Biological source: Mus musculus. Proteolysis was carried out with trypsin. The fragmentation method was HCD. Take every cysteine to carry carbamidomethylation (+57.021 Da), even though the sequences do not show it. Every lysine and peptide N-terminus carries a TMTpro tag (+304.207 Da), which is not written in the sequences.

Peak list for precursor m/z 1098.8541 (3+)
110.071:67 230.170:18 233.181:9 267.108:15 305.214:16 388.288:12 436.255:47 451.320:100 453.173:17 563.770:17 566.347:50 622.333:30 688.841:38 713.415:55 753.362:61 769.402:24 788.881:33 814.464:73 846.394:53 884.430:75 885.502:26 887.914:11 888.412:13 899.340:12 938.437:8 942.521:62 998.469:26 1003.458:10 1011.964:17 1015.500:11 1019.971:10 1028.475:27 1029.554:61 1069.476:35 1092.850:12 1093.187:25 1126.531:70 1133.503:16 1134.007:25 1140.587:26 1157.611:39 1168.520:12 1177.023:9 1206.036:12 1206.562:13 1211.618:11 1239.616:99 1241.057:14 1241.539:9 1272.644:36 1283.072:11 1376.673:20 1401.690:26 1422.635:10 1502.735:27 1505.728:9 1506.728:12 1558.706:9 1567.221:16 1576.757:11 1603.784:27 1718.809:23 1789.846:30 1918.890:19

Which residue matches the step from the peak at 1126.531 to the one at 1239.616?
The spacing comes out at 113.085. That corresponds to leucine or isoleucine (L/I), residue mass 113.084.

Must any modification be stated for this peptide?
No, nothing to report.

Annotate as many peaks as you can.
y1 = 451.320, y2 = 566.347, y3 = 713.415, y4 = 814.464, y5 = 885.502, y6 = 942.521, y7 = 1029.554, y8 = 1157.611, y9 = 1272.644, y10 = 1401.690, y11 = 1502.735, y12 = 1603.784, y13 = 1718.809, y14 = 1789.846, y15 = 1918.890, y16++ = 1028.475, b1 = 436.255, b2 = 622.333, b3 = 769.402, b4 = 884.430, b5 = 998.469, b6 = 1126.531, b7 = 1239.616, b8 = 1376.673, b8++ = 688.841, b9 = 1505.728, b9++ = 753.362, b10 = 1576.757, b10++ = 788.881, b11++ = 846.394, b14++ = 1011.964, b15++ = 1069.476, b16++ = 1133.503, b17++ = 1177.023, b19++ = 1241.057, b22++ = 1422.635, y8-NH3 = 1140.587, y16-NH3++ = 1019.971, b12-H2O++ = 887.914, b12-NH3++ = 888.412, b13-H2O++ = 938.437, b14-NH3++ = 1003.458, b20-NH3++ = 1283.072, a7 = 1211.618, precursor-H2O+++ = 1092.850, precursor-NH3+++ = 1093.187, internal HE = 267.108, internal HEAD = 453.173, immonium H = 110.071, intact tag = 305.214, b16++ isotope = 1134.007, b9 isotope = 1506.728

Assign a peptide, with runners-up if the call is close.
MWFDNQIHEADTTEDQSGATFDK [99%]

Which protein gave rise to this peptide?
Sodium/potassium-transporting ATPase subunit alpha-2 (Atp1a2, Q6PIE5), residues 389 to 411.